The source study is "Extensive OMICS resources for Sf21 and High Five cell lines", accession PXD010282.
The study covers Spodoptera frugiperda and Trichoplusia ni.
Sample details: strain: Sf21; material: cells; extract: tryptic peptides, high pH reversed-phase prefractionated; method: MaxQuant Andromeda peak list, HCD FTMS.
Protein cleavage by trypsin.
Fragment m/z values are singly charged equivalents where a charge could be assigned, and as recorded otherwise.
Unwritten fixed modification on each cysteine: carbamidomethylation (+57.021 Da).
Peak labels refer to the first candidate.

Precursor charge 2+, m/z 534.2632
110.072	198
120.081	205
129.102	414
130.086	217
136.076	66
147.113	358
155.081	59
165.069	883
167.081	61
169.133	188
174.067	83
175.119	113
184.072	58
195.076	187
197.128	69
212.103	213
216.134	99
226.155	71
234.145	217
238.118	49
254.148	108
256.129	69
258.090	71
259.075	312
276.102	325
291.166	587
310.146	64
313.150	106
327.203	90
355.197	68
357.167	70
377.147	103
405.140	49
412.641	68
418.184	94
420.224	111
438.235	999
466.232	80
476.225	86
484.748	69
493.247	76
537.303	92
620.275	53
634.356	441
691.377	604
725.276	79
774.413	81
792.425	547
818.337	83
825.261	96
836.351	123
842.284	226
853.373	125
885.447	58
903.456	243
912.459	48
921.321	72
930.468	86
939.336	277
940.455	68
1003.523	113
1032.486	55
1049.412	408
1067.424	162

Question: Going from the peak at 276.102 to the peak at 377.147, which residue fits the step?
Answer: Observed 101.045, residue mass 101.048, matched to threonine (T).

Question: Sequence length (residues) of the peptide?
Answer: Its length is 10 residues.

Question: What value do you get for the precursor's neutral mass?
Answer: By the relation M = (m/z − 1.00728) × 2, M is 1066.512 Da.

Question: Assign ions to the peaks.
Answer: 438.235 -> y4; 691.377 -> y7; 291.166 -> y3; 792.425 -> y8; 634.356 -> y6; 129.102 -> y1-H2O; 147.113 -> y1; 276.102 -> b2; 259.075 -> b2-NH3; 903.456 -> y9-NH3; 130.086 -> y1-NH3; 234.145 -> y2; 212.103 -> b2-CH4SO; 120.081 -> imm(F); 169.133 -> internal PV-CO; 420.224 -> y4-H2O; 254.148 -> internal GPV; 313.150 -> b3-CH4SO; 377.147 -> b3; 216.134 -> y2-H2O; 537.303 -> y5; 774.413 -> y8-H2O; 258.090 -> b2-H2O; 256.129 -> internal TGP; 197.128 -> internal PV; 355.197 -> internal TGPV; 155.081 -> internal GP; 238.118 -> internal TGP-H2O

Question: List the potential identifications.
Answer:
  M(ox)QTGPVFGSK (0.99)

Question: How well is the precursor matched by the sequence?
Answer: The expected m/z is 534.2631, making the error +0.1 ppm.

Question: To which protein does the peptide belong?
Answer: SFRICE_015498 (SFRICE_015498, A0A2H1WIV8, Spodoptera frugiperda), residues 117 to 126; it is shared, with other genes numbering 1.